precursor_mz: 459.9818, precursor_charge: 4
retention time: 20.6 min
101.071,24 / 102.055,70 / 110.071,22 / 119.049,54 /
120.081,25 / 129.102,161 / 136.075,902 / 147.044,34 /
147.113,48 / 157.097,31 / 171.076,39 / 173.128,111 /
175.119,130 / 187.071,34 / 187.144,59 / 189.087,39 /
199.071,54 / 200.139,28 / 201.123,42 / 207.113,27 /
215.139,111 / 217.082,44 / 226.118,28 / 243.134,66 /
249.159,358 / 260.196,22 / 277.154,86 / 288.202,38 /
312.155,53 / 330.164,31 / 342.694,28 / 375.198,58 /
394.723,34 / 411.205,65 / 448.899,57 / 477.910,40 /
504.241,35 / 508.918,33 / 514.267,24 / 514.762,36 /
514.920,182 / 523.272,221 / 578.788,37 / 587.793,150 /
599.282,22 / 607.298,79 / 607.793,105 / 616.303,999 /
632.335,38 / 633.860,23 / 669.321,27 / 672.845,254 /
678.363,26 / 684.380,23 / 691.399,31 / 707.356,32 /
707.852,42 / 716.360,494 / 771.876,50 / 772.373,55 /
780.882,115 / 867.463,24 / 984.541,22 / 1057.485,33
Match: YLESLGEEQRKEAER - near certain
Molecular formula: C77H125N23O29
Calculated monoisotopic mass: 1835.9014 Da
Explained intensity: 83%
Bond coverage: 11 of 14
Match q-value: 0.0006
Protein: Nucleobindin-1 (NUCB1, Q02818)
Species: Homo sapiens
Annotation:
y1: 175.12
y3: 375.20
y4: 504.24
y5: 632.34
y6^2: 394.72
y8^2: 523.27
y9^2: 587.79
y10^2: 616.30
y10^3: 411.21
y11^2: 672.85
y11^3: 448.90
y12^2: 716.36
y12^3: 477.91
y13^2: 780.88
b2: 277.15
y8-18^2: 514.27
y8-17^2: 514.76
y9-18^2: 578.79
y10-18^2: 607.30
y10-17^2: 607.79
y12-18^2: 707.36
y12-17^2: 707.85
y13-18^2: 771.88
y13-17^2: 772.37
a2: 249.16
internal SL-28: 173.13
internal GE: 187.07
internal ES-28: 189.09
internal ES-18: 199.07
internal SL: 201.12
internal LE-28: 215.14
internal ES: 217.08
internal LE: 243.13
internal LES-18: 312.16
internal LES: 330.16
imm Q: 101.07
imm E: 102.06
imm Y: 136.08

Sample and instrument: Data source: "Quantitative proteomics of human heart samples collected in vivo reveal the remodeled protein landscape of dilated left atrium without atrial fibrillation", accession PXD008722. This one is from Homo sapiens. Sample details: material: right atrium biopsy; clinical group: mitral valve regurgitation; fraction: 8. The enzyme used for digestion was trypsin. Fragmentation was carried out by HCD, with Q Exactive as the instrument.